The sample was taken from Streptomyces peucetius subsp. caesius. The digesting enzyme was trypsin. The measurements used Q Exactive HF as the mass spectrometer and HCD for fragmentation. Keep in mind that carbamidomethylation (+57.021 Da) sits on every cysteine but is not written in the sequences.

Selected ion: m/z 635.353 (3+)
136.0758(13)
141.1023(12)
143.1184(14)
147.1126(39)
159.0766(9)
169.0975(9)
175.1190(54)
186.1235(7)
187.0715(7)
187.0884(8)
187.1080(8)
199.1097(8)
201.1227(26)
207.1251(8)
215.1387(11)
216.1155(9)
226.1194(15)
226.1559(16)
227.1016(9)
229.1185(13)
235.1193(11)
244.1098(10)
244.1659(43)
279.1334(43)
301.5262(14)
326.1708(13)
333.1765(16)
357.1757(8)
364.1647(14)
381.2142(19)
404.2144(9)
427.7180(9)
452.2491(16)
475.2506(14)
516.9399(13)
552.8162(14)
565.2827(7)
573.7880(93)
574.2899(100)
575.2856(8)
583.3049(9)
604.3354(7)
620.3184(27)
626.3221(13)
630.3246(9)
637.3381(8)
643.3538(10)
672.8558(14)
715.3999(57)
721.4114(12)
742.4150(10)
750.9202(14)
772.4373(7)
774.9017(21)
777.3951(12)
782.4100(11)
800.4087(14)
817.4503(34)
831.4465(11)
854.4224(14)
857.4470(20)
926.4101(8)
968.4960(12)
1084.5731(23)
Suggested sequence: unassigned
Measured neutral mass: 1903.037 Da